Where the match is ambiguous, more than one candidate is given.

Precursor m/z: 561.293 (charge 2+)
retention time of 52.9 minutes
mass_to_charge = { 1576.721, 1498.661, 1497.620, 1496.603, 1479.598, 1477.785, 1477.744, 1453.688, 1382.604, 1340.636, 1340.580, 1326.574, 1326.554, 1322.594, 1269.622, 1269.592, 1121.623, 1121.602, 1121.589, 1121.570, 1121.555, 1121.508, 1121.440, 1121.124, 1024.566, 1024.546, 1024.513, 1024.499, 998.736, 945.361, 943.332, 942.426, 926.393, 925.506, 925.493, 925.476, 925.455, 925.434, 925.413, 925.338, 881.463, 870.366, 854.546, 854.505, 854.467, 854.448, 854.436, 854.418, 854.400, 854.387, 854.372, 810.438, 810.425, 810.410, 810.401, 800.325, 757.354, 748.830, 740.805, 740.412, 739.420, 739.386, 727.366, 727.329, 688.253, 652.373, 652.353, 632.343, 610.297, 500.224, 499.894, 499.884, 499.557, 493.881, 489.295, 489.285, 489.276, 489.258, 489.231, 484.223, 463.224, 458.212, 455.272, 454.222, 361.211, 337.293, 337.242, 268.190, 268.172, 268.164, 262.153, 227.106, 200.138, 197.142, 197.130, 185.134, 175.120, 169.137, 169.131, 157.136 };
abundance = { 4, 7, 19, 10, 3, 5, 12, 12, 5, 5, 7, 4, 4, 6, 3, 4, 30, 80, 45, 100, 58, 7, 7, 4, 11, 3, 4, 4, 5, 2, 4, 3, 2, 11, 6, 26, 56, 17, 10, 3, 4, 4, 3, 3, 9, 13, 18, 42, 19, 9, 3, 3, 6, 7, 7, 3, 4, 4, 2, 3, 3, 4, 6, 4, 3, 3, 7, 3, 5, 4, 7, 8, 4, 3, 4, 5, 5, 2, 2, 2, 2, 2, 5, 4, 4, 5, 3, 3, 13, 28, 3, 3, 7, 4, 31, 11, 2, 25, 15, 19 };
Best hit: PVAPFGVC[Carbamidomethyl]FK
Estimated confidence: 55%
Also possible: none in contention
Assigned peaks:
ion	m/z
a2	169.131
b2	197.130
b3	268.164
y5	610.297
y7	854.418
y8	925.455
y9	1024.513
prec	1121.570

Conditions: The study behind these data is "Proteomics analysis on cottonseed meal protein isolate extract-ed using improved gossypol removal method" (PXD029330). Sample from Gossypium hirsutum. The study developed an alkaline extraction with an acidified ethanol gossypol-removal step to make a cottonseed meal protein isolate fit for human food. Label-free shotgun proteomics compared the isolate before and after gossypol removal, with three biological replicates each. Digestibility fractions from an in vitro pepsin and trypsin/chymotrypsin assay were also profiled. Alkaline protein extraction and acid precipitation, then 0.34 M phosphoric acid in 95% ethanol gossypol removal. Filter-based trypsin digestion. Nano-LC C18, 75 min gradient, TripleTOF 6600 data-dependent acquisition, top 30 precursors. Enzyme used for proteolysis: trypsin. The data come from TripleTOF 6600.